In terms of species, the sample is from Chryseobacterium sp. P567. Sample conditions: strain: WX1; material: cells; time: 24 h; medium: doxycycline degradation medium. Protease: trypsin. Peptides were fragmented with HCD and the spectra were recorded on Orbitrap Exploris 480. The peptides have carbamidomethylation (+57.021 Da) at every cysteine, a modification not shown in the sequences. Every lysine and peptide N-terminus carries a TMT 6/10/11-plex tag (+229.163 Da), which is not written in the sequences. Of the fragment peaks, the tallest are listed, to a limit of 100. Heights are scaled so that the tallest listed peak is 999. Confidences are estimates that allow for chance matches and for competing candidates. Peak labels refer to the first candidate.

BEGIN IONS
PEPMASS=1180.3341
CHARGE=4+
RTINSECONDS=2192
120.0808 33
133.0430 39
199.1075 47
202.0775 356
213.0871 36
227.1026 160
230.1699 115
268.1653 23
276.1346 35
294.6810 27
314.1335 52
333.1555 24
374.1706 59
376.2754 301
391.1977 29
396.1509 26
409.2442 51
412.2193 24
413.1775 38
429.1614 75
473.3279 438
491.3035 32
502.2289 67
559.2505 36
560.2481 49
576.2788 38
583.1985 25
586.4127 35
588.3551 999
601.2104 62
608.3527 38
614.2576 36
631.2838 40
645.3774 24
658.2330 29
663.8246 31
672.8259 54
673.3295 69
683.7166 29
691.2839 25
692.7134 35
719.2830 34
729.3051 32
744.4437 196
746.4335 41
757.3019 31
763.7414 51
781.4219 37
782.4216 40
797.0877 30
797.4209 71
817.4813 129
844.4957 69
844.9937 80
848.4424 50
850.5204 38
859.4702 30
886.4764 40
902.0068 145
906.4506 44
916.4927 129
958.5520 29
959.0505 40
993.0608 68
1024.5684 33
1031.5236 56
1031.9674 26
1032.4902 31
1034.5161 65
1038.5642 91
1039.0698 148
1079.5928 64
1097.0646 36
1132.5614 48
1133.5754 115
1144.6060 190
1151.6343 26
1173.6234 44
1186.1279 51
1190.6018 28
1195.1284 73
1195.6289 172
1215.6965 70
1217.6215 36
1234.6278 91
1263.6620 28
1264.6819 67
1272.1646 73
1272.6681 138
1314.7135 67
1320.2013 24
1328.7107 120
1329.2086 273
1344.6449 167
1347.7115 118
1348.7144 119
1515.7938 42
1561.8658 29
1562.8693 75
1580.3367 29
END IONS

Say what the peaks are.
y1 +K (376.28), y2 +D (491.30), y3 +P (588.36), y3++ (294.68), y5 +GV (744.44), y6 +D (859.47), y7 +G (916.49), y8 +D (1031.52), y9 +T (1132.56), y11 +PD (1344.64), y11++ (672.83), y17++ (1031.97), b3 +DKD (817.48), b3++ (409.24), b7 (1215.70), b7++ (608.35), b9++ +KD (844.50), b10++ +D (902.01), b11++ +L (958.55), b12++ +C (1038.56), b12+++ (692.71), b14++ +PD (1144.61), b15++ +T (1195.13), b15+++ (797.09), b17++ +PG (1272.16), b17+++ (848.44), b18++ +L (1328.71), y11-H2O++ (663.82), b15-H2O++ (1186.13), b17-NH3++ (1263.66), b18-NH3++ (1320.20), internal TP (199.11), internal PD (213.09), internal PE (227.10), internal PGL (268.17), internal FQ (276.13), internal PDT (314.13), internal FQG (333.16), internal PEF (374.17), internal PDTD (429.16), internal PEFQ (502.23), internal PEFQG (559.25), internal PDTDGD (601.21), internal PEFQGC (719.28), imm. F (120.08), imm. C(cam) (133.04), cleaved tag (230.17), y11++ isotope (673.33), b15+++ isotope (797.42), b9++ isotope (844.99), b11++ isotope (959.05), b12++ isotope (1039.07), b15++ isotope (1195.63), b17++ isotope (1272.67), b18++ isotope (1329.21)

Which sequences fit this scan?
DKDGILDKDDLCPDTPGLPEFQGCPDTDGDGVPDK
Match probability: 99%
Other candidates: n/a

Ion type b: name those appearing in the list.
b3, b7, b9, b10, b11, b12, b14, b15, b17 and b18.

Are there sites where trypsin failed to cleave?
missed=2; after K2 and K8.